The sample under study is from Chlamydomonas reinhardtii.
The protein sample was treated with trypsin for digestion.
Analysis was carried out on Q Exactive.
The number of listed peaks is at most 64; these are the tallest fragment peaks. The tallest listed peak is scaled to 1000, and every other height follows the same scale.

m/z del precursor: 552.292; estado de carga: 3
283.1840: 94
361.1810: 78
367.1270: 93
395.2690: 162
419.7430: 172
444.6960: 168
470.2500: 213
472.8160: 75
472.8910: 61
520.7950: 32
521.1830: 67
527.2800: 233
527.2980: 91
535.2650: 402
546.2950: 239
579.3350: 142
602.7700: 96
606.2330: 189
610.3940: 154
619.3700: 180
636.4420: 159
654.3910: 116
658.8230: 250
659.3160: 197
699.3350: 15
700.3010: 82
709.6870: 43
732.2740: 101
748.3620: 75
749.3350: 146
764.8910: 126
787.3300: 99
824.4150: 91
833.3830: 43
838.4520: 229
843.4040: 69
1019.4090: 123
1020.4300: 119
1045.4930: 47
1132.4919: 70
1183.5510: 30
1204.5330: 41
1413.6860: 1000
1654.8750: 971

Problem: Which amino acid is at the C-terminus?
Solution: R = arginine.

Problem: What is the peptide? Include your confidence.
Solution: KLPLAIMTSDDTHGR
How sure: confident

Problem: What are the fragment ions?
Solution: 470.2500 y4 | 700.3010 y6 | 787.3300 y7 | 444.6960 y8++ | 1019.4090 y9 | 1132.4919 y10 | 658.8230 y12++ | 1413.6860 y13 | 636.4420 b6 | 527.2800 b10-NH3++ | 546.2950 p-H2O+++

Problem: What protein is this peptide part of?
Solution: UTP-monosaccharide-1-phosphate uridylyltransferase (CHLRE_14g621751v5, A0A2K3CY14), residues 271 to 285.

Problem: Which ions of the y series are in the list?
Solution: y4, y6, y7, y8, y9, y10, y12 and y13.

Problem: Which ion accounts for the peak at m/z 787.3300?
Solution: The signal at m/z 787.3300 is annotated y7: the last 7 residues (SDDTHGR), charge 1+.